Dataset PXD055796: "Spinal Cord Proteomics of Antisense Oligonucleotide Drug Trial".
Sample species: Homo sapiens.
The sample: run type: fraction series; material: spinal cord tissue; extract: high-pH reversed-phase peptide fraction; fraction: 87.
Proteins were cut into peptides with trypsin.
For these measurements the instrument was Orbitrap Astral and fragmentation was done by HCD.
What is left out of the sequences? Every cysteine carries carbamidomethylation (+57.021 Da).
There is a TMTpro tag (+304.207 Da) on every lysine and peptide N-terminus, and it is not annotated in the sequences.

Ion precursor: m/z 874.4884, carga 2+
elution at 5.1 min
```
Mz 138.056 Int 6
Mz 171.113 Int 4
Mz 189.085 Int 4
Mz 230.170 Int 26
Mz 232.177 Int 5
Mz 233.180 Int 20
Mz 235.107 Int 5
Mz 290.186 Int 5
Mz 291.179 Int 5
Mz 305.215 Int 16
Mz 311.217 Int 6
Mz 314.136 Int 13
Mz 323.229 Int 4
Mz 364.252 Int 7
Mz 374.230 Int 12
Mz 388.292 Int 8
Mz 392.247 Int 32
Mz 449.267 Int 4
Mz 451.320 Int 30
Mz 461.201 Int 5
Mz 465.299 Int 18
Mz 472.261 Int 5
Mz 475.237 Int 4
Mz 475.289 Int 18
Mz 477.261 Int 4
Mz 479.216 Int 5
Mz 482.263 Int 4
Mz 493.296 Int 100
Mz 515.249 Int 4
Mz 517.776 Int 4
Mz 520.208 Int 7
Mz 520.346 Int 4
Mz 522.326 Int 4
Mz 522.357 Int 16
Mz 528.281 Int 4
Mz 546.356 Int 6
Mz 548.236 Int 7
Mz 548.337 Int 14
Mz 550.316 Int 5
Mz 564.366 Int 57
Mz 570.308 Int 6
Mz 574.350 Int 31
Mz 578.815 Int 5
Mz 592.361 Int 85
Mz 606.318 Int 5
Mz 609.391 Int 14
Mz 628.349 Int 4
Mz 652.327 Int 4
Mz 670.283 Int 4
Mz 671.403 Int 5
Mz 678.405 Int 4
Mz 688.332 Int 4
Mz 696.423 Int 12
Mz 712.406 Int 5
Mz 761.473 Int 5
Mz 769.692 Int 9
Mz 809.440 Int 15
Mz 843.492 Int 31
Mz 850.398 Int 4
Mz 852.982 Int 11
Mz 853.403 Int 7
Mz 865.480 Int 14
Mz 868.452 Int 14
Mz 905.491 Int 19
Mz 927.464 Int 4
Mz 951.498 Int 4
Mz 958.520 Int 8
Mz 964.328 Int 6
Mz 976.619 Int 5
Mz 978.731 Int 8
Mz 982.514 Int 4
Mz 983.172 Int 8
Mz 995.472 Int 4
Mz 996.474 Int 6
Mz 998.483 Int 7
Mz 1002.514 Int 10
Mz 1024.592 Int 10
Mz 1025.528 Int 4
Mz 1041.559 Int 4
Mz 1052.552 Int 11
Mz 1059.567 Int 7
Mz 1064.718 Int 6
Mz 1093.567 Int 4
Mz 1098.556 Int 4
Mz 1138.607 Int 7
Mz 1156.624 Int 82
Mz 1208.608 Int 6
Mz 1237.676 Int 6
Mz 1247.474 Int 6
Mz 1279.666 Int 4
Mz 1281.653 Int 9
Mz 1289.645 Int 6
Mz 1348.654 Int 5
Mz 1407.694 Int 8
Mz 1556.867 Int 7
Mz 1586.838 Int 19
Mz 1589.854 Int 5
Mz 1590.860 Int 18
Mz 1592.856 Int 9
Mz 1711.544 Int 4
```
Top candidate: STVPTDFSSAK
Estimated probability: 0.99
Mods: only the fixed ones; Monoisotopic mass: 1746.9649 Da; Explained intensity: 59%; Cleavages seen: 10 of 10; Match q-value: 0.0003; Taxon: Homo sapiens; Measured neutral mass: 1746.962 Da; Stretches of unproven order: none
Peak labels:
m/z 235.107: int(FS)
m/z 305.215: whole tag
m/z 314.136: int(PTD)
m/z 364.252: a1
m/z 392.247: b1
m/z 451.320: y1
m/z 461.201: int(PTDF)
m/z 465.299: a2
m/z 475.289: b2-H2O
m/z 493.296: b2
m/z 522.357: y2
m/z 548.236: int(PTDFS)
m/z 564.366: a3
m/z 574.350: b3-H2O
m/z 578.815: y8(2+)
m/z 592.361: b3
m/z 609.391: y3
m/z 628.349: y9(2+)
m/z 671.403: b4-H2O
m/z 678.405: y4-H2O
m/z 696.423: y4
m/z 843.492: y5
m/z 865.480: parent-H2O(2+)
m/z 905.491: b6
m/z 958.520: y6
m/z 1041.559: y7-H2O
m/z 1052.552: b7
m/z 1059.567: y7
m/z 1138.607: y8-H2O
m/z 1156.624: y8
m/z 1208.608: b9-H2O
m/z 1237.676: y9-H2O
m/z 1279.666: b10-H2O